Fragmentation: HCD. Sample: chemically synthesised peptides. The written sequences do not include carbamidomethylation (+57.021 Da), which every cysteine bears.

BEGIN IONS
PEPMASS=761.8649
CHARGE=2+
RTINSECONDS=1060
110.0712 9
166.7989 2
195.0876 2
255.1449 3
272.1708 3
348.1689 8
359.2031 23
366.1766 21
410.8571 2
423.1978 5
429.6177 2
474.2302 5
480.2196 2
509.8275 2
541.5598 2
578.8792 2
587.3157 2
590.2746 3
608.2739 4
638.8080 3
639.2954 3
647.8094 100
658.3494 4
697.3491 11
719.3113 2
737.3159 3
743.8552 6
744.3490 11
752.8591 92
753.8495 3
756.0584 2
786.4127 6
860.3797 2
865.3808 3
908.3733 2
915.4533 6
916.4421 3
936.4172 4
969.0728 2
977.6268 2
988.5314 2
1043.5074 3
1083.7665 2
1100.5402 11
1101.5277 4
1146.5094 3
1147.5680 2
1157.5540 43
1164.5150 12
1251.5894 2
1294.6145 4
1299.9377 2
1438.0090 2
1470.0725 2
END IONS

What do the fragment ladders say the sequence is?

A precursor at m/z 761.8649 with charge 2+ means a neutral mass of 1521.715 Da.

Beginning at water plus a proton (19.018), read the y ions from the C-terminus:
y2 272.1708: +253.1530 = a mass that would fit P + R
y3 359.2031: +87.0323 = S
y4 474.2302: +115.0271 = D
y5 587.3157: +113.0855 = L/I
y6 658.3494: +71.0337 = A
y7 786.4127: +128.0633 = Q
y8 915.4533: +129.0406 = E
y9 1043.5074: +128.0541 = Q
y10 1100.5402: +57.0328 = G
y11 1157.5540: +57.0138 = G
y12 1294.6145: +137.0605 = H
MH+ - last y ion: 228.11 = a mass that would fit D + L/I, or E + V, or M + P

From the N-terminus, the b series, with one proton (1.007) as its origin:
b ion 366.1766: +365.1693 = a stretch of undetermined residues
b ion 423.1978: +57.0212 = G
b ion 480.2196: +57.0218 = G
b ion 608.2739: +128.0543 = Q
b ion 737.3159: +129.0420 = E
b ion 865.3808: +128.0649 = Q
b ion 936.4172: +71.0364 = A
b ion 1164.5150: +228.0978 = a mass that would fit D + L/I, or E + V, or M + P, or N + N
Beyond the last b ion, up to the whole peptide (MH+, less water): 340.20 = a stretch of undetermined residues

Combined: [228.11 Da]HGGQEQALDS[253.1530 Da]. These steps give only the mass of each gap. L = Leu or Ile.

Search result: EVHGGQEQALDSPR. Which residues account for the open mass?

228.11: EV, 228.111 by calculation
253.1530: PR, 253.154 by calculation
The peptide's calculated mass is 1521.717 Da.

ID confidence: confident, 99%
Annotation: {"Imm-H": 110.0712, "internal HG": 195.0876, "y2-NH3": 255.1449, "y2": 272.1708, "b3-H2O": 348.1689, "y3": 359.2031, "b3": 366.1766, "b4": 423.1978, "y4": 474.2302, "b5": 480.2196, "y5": 587.3157, "b6-H2O": 590.2746, "b6": 608.2739, "y12-H2O(2+)": 638.8080, "y12-NH3(2+)": 639.2954, "y12(2+)": 647.8094, "y6": 658.3494, "y13(2+)": 697.3491, "b7-H2O": 719.3113, "b7": 737.3159, "p-H2O(2+)": 752.8591, "y7": 786.4127, "b8": 865.3808, "y8": 915.4533, "b9": 936.4172, "y9": 1043.5074, "y10": 1100.5402, "b11-H2O": 1146.5094, "y11": 1157.5540, "b11": 1164.5150, "y12": 1294.6145}